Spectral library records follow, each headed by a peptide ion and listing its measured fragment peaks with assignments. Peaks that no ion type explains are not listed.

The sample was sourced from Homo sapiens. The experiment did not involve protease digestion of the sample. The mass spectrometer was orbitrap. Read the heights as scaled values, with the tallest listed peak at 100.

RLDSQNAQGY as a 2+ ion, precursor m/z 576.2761
84.0434(17) = immonium Q-NH3
86.0969(14) = immonium L/I
87.0555(13) = immonium N
101.0707(16) = immonium Q
136.0754(65) = immonium Y
158.0918(4) = NA-CO internal
182.0811(100) = y1+
186.0873(7) = NA internal
200.1032(6) = AQ internal
239.1020(49) = y2+
253.1650(14) = b2-NH3+
270.1909(4) = b2+
349.1515(13) = y3-H2O+
357.6799(15) = b6++
367.1634(6) = y3+
385.2193(29) = b3+
393.2005(7) = b7++
472.2551(8) = b4+
477.2309(6) = b9-NH3++
600.3060(39) = b5+
697.3176(7) = b6-NH3+
714.3524(85) = b6+
757.3943(51) = a7+
785.3905(51) = b7+
885.4540(28) = a8+
896.4314(5) = b8-NH3+
913.4476(83) = b8+
953.4503(6) = b9-NH3+
970.4638(13) = b9+
Confidence: confident, 99%

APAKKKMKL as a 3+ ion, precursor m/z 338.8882
84.0811(22) = immonium K-NH3
86.0969(73) = immonium L/I
132.1018(11) = y1+
141.1022(9) = a2+
169.0966(5) = b2+
260.1969(3) = y2+
423.7849(16) = y7++
647.4321(6) = y5+
775.5139(3) = y6+
846.5486(2) = y7+
943.6127(100) = y8+
Confidence: confident, 99%

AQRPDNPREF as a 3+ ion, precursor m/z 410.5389
87.0557(7) = immonium N
88.0396(3) = immonium D
101.0710(5) = immonium Q
112.0871(6) = immonium R-NH3
120.0809(43) = immonium F
166.0853(8) = y1+
200.1024(9) = b2+
254.1606(10) = RP internal
277.1176(7) = y2-H2O+
285.1663(4) = QR internal
356.2026(9) = b3+
369.1870(7) = RPD internal
383.2029(6) = PRE internal
433.2204(3) = y3-H2O+
451.2282(10) = y3+
497.2448(14) = QRPD internal
530.2712(7) = y4-H2O+
531.2557(3) = y4-NH3+
548.2821(100) = y4+
551.2545(4) = b5-NH3+
568.2837(24) = b5+
570.7775(6) = y9-H2O++
662.3260(23) = y5+
682.3259(9) = b6+
777.3508(3) = y6+
874.4060(15) = y7+
1013.4752(12) = y8-NH3+
1030.5051(54) = y8+
1141.5378(55) = y9-NH3+
1158.5635(67) = y9+
Confidence: confident, 99%

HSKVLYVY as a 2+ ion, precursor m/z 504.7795
72.0815(45) = immonium V
84.0813(10) = immonium K-NH3
86.0970(28) = immonium L/I
110.0716(34) = immonium H
136.0755(69) = immonium Y
182.0809(35) = y1+
225.0979(13) = b2+
249.1591(11) = LY-CO internal
263.1385(6) = y2-H2O+
277.1541(5) = LY internal
281.1489(17) = y2+
335.1868(2) = b3-H2O+
353.1921(3) = b3+
364.7063(9) = b6++
414.2459(2) = b7++
434.2506(11) = b4-H2O+
452.2608(9) = b4+
565.3472(14) = b5+
710.3920(7) = b6-H2O+
728.4127(29) = b6+
799.4804(100) = a7+
809.4683(2) = b7-H2O+
827.4835(3) = b7+
1008.5555(11) = prec+
Confidence: confident, 99%